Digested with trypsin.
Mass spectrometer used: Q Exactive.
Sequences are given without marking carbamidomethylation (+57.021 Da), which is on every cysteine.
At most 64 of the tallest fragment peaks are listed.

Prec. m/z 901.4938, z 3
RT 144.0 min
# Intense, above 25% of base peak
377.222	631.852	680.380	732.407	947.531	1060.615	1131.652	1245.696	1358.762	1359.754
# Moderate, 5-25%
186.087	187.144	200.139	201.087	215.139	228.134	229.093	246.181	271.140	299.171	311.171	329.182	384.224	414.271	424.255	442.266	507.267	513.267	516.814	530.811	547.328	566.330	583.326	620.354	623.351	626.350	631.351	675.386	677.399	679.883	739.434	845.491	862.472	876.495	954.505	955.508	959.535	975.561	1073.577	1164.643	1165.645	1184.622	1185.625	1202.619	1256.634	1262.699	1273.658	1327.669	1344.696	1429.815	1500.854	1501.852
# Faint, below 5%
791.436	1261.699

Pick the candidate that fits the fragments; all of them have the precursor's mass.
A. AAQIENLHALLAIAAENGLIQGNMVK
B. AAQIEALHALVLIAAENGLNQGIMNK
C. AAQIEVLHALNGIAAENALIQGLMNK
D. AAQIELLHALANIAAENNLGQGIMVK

Answer: D (AAQIELLHALANIAAENNLGQGIMVK).

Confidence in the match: 99%
Fragment matches:
m/z 186.087: internal AN
m/z 200.139: internal NI-CO
m/z 201.087: internal AE
m/z 228.134: internal NI
m/z 229.093: internal NN
m/z 246.181: y2
m/z 271.140: b3
m/z 299.171: internal LAN
m/z 377.222: y3
m/z 384.224: b4
m/z 513.267: b5
m/z 530.811: b10 2+
m/z 547.328: y5
m/z 566.330: b11 2+
m/z 623.351: b12 2+
m/z 626.350: b6
m/z 675.386: y6
m/z 732.407: y7
m/z 739.434: b7
m/z 845.491: y8
m/z 876.495: b8
m/z 947.531: b9
m/z 959.535: y9
m/z 1060.615: b10
m/z 1073.577: y10
m/z 1131.652: b11
m/z 1202.619: y11
m/z 1245.696: b12
m/z 1256.634: y12-NH3
m/z 1273.658: y12
m/z 1327.669: y13-NH3
m/z 1344.696: y13
m/z 1429.815: b14
m/z 1500.854: b15
m/z 1501.852: b15 isotope
Probably mixed in: TLGGIPPPIYFGALIDR (2+, m/z 900.51): b2 215.139, b4 329.182, b5 442.266, y7 791.436, y8 954.505, y10 1164.643, y11 1261.699